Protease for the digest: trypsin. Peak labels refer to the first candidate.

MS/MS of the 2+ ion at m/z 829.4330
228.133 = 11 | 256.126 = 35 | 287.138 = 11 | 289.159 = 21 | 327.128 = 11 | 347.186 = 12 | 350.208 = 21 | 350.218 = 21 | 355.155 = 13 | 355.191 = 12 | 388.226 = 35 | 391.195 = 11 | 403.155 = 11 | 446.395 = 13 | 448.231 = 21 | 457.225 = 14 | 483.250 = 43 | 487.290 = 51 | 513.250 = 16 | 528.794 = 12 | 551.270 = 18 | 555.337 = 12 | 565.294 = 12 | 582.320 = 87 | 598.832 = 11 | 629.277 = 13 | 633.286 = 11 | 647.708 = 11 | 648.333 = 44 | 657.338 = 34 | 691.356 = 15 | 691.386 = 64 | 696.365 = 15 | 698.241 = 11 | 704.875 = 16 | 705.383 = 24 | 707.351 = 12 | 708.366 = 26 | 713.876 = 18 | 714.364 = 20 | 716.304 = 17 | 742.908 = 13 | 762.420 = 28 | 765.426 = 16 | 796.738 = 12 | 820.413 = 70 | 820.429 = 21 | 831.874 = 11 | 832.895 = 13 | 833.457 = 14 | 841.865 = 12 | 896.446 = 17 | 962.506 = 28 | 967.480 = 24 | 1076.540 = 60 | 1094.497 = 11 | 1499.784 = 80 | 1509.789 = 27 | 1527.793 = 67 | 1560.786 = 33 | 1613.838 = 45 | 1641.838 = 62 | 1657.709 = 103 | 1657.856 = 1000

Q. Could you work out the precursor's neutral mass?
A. 1656.851 Da, calculated as (m/z − 1.00728) × 2.

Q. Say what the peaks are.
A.
228.13,a2
256.13,b2
289.16,y2
355.19,b3
388.23,y3
483.25,b4
487.29,y4
565.29,b5-NH3
582.32,b5
691.39,y6
696.37,b6
762.42,y7
820.43,precursor-H2O^2
833.46,y8
896.45,b8
962.51,y9
967.48,b9
1076.54,y10
1499.78,y14
1657.86,precursor

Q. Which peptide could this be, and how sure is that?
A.
#1 [Carbamidomethyl]-TPVQVNEAAGFVVNR	0.85

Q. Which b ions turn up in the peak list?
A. b2, b3, b4, b5, b6, b8 and b9.

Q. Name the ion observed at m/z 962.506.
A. The m/z 962.506 peak is y9, meaning the last 9 residues (EAAGFVVNR), charge 1+.